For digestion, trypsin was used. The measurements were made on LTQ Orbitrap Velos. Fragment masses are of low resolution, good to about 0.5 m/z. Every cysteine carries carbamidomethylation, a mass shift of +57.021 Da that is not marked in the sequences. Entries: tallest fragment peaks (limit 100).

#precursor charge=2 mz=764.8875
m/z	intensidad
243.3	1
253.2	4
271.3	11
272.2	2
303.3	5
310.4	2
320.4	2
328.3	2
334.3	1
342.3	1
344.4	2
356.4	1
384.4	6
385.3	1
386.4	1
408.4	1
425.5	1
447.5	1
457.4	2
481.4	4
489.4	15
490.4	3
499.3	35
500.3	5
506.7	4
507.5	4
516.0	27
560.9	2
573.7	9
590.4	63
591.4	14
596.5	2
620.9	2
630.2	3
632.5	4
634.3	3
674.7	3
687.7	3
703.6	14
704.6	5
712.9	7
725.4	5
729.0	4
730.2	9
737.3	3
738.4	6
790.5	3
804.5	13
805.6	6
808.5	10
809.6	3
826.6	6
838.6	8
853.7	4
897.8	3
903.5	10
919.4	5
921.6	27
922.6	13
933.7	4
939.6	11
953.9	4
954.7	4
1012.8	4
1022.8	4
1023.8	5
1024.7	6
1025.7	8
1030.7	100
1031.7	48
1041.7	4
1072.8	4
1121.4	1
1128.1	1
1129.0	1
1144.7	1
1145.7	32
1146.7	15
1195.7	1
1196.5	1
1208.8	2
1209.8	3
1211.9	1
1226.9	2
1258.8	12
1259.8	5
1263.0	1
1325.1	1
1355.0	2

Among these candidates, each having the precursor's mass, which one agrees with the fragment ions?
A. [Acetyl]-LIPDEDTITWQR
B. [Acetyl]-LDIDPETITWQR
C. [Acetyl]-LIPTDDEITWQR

Select B ([Acetyl]-LDIDPETITWQR).

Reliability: 0.85
Fragment assignments: 253.2 = b2-H2O, 271.3 = b2, 303.3 = y2, 384.4 = b3, 385.3 = b3 M+1, 481.4 = b4-H2O, 489.4 = y3, 490.4 = y3 M+1, 499.3 = b4, 500.3 = b4 M+1, 516.0 = y8^2, 573.7 = y9^2, 590.4 = y4, 591.4 = y4 M+1, 703.6 = y5, 704.6 = y5 M+1, 725.4 = b6, 804.5 = y6, 805.6 = y6 M+1, 808.5 = b7-H2O, 809.6 = b7-H2O M+1, 826.6 = b7, 921.6 = b8-H2O, 922.6 = b8-H2O M+1, 933.7 = y7, 939.6 = b8, 1030.7 = y8, 1031.7 = y8 M+1, 1145.7 = y9, 1146.7 = y9 M+1, 1258.8 = y10, 1259.8 = y10 M+1